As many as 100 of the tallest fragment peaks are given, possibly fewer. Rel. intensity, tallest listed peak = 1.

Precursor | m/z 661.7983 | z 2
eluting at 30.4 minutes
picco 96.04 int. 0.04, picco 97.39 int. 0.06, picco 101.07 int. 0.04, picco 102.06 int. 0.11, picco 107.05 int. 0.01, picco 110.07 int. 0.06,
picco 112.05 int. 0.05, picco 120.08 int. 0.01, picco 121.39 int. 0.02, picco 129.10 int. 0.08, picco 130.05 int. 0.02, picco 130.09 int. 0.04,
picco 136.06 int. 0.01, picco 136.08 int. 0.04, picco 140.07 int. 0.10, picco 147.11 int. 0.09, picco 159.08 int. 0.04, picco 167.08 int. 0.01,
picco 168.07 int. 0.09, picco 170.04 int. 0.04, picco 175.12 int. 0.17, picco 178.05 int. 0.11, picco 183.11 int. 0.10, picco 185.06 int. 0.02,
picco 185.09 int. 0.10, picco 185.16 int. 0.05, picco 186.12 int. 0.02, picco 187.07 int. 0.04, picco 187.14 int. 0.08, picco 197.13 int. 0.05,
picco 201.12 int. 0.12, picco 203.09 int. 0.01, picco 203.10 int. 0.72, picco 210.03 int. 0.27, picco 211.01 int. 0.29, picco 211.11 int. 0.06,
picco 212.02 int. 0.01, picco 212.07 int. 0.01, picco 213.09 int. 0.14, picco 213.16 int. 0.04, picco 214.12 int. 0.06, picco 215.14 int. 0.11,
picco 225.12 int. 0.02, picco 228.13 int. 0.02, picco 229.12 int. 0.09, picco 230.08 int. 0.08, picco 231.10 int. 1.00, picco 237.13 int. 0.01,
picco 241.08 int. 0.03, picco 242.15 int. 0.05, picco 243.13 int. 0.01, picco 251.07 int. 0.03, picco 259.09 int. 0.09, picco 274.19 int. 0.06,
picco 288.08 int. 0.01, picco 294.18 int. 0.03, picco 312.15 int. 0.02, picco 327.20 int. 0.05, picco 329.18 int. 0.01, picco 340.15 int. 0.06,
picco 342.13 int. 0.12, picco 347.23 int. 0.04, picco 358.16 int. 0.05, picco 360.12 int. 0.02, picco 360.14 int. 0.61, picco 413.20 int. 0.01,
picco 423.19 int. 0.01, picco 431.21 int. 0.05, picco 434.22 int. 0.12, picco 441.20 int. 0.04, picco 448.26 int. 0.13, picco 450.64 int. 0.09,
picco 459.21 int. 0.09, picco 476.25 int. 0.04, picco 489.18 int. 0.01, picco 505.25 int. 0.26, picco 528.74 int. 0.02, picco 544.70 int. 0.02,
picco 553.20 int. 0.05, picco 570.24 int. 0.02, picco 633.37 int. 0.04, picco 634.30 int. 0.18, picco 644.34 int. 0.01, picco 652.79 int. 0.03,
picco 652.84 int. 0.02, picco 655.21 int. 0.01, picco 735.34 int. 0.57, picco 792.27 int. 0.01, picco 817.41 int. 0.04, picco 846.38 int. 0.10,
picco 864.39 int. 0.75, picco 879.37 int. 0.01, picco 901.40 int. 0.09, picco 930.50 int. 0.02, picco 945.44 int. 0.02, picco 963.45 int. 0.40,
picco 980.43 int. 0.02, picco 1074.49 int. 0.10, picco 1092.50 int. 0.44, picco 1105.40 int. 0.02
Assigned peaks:
y1	175.12
y2	274.19
y3	434.22
y4	505.25
y5	634.30
y6	735.34
y7	864.39
y8	963.45
y9	1092.50
b2	231.10
b3	360.14
b4	459.21
y7-H2O	846.38
y8-H2O	945.44
y9-H2O	1074.49
b2-H2O	213.09
b3-H2O	342.13
b4-H2O	441.20
b5-H2O	570.24
a2	203.10
a4	431.21
precursor-H2O^2	652.79
int(EV-CO)	201.12
int(EV-H2O)	211.11
int(EV)	229.12
int(EE-H2O)	241.08
int(EE)	259.09
int(EEV-H2O)	340.15
int(EEV)	358.16
Imm-E	102.06
Likeliest peptide: TEEVETEAC(+57.02)VR
Match probability: 0.99
Molecular formula: C52H87N15O23S
Intensity explained: 67%
Bond coverage: 9 of 10
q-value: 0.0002
Residues the ladder does not order: T1-E2

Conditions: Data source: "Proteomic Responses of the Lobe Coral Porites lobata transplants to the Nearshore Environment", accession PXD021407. The sample was obtained from Porites lobata. Reciprocal transplant experiment with lobe coral colonies from a polluted nearshore site and a less polluted offshore site, testing whether the populations are locally adapted. Fragments of three colonies per population were back- or cross-transplanted for 30 days (4 origin-by-site treatments) and the coral host proteome was compared. Recorded for this sample: material: coral fragment; extract: host S9 post-mitochondrial protein fraction, tryptic digest. The protease used was trypsin. Setup: Q Exactive, HCD.